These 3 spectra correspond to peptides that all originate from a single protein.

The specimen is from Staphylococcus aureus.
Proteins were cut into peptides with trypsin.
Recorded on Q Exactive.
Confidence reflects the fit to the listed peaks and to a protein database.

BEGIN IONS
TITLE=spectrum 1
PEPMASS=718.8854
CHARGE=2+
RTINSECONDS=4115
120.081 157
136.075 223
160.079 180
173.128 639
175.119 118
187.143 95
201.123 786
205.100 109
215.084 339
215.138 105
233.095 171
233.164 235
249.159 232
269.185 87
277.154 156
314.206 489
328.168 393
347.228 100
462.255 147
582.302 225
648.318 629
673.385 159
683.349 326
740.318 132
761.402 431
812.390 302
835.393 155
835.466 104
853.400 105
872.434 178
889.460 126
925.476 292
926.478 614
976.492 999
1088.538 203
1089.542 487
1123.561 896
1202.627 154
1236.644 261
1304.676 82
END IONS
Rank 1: SLLFSQLGEDLSK
Confidence: firm, 99%
Could also be: none found
Annotated peaks: 120.08 immonium F; 173.13 a2; 201.12 b2; 314.21 b3; 347.23 y3; 462.26 y4; 648.32 y6; 761.40 y7; 872.43 y8-NH3; 889.46 y8; 976.49 y9; 1123.56 y10; 1236.64 y11

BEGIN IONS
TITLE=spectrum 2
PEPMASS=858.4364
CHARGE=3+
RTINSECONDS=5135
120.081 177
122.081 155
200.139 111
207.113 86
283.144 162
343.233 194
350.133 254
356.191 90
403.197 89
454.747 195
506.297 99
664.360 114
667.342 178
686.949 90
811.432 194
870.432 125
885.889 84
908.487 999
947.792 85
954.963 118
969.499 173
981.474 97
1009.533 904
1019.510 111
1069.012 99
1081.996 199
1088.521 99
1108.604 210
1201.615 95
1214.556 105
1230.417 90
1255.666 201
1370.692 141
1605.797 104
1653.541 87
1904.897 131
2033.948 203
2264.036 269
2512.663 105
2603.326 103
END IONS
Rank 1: NIQESLQGVSFDFVTPFGTYPVK
Confidence: firm, 99%
Could also be: none found
Annotated peaks: 120.08 immonium F; 200.14 a2; 343.23 y3; 350.13 int. SFD; 356.19 b3; 403.20 int. TPFG; 454.75 y8^2; 506.30 y4; 664.36 y6; 667.34 b6-H2O; 811.43 y7; 870.43 b8; 908.49 y8; 969.50 b9; 1009.53 y9; 1108.60 y10; 1255.67 y11; 1370.69 y12

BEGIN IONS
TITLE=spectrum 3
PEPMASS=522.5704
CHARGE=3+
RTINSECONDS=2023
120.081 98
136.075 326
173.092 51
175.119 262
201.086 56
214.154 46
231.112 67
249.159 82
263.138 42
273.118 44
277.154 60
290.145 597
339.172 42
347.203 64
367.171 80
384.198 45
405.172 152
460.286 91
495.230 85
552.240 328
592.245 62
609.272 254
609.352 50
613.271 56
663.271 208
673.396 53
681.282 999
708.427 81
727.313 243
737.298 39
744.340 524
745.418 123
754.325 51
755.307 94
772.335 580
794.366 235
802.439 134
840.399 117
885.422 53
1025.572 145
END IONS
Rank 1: GATHQNYIEFDDR
Confidence: firm, 99%
Could also be: none found
Annotated peaks: 120.08 immonium F; 136.08 immonium Y; 173.09 int. AT; 175.12 y1; 249.16 int. YI-CO; 273.12 y2-NH3; 277.15 int. YI; 290.15 y2; 367.17 b4; 405.17 y3; 495.23 b5; 552.24 y4; 592.25 b6-NH3; 609.27 b6; 663.27 y5-H2O; 681.28 y5; 744.34 a7; 754.33 b7-H2O; 755.31 b7-NH3; 772.34 b7; 794.37 y6; 885.42 b8

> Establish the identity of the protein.
UDP-N-acetylmuramoyl-L-alanyl-D-glutamate--L-lysine ligase (murE, P65479).

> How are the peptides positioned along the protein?
SLLFSQLGEDLSK (220-232), NIQESLQGVSFDFVTPFGTYPVK (271-293), GATHQNYIEFDDR (423-435).

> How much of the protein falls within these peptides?
49 of 494 residues; coverage 10%.